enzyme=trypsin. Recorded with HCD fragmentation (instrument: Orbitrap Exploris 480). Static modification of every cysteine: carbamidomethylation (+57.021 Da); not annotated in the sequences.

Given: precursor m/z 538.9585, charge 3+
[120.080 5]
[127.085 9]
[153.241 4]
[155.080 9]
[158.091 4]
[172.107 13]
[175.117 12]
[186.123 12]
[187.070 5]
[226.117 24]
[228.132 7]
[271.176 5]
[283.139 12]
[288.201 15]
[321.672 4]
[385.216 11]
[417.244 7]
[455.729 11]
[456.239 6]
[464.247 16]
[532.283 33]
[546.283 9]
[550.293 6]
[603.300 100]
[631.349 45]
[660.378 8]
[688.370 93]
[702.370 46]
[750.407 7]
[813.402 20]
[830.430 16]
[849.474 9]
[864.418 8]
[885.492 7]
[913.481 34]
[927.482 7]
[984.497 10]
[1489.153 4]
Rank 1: RVEFVGPQVGEELR
Reliability: 99%
Alternative assignments: none in contention
Elemental formula: C71H115N21O22 | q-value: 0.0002 | Measured neutral mass: 1613.854 Da | Residues the ladder does not order: R1-E3
Peak annotations:
175.12 y1
288.20 y2
417.24 y3
546.28 y4
603.30 y5
702.37 y6
830.43 y7
927.48 y8
464.25 y8^2+
984.50 y9
385.22 b3
532.28 b4
631.35 b5
688.37 b6
913.48 b8
158.09 y1-NH3
271.18 y2-NH3
813.40 y7-NH3
455.73 y8-NH3^2+
120.08 b2-NH3^2+
660.38 a6
127.09 int(GP-CO)
155.08 int(GP)
187.07 int(GE)
226.12 int(PQ)
228.13 int(QV)
283.14 int(GPQ)